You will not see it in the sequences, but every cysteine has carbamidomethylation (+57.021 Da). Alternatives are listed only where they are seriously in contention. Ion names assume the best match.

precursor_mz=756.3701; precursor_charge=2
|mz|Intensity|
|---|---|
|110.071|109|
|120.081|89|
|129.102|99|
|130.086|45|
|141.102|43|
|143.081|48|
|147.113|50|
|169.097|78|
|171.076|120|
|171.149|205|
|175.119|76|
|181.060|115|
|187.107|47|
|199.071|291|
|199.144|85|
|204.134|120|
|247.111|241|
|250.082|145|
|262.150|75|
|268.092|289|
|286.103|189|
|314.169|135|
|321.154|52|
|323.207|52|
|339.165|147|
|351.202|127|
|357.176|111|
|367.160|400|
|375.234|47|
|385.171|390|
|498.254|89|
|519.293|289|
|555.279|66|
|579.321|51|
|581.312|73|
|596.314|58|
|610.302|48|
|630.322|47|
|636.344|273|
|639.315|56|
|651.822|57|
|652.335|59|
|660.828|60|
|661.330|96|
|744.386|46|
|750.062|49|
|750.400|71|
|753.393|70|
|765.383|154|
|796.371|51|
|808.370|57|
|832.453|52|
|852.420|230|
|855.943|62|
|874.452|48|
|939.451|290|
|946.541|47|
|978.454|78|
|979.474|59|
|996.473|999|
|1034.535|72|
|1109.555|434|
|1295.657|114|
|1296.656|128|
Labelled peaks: imm. F (120.081), int SV-H2O (169.097), y1 (175.119), int SV (187.107), b2-H2O (199.071), y2 (262.150), b3-H2O (286.103), y3 (375.234), b4-H2O (385.171), b5-H2O (498.254), y11^2 (555.279), y5 (579.321), y6 (636.344), y7 (765.383), y8 (852.420), y9 (939.451), y10-H2O (978.454), y10 (996.473), y11 (1109.555), y13 (1295.657), y13+i (1296.656)
Candidate: [+42.0106]-SSSVLGSSEGGFLSR [99%]
Modifications: acetylation on the N-terminus
Error: -0.5 ppm
Neutral mass: 1510.726 Da
Order taken from the database: S1-S2, S3-V4, G11-F12

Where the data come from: Organism(s): Homo sapiens. Fragmentation | HCD.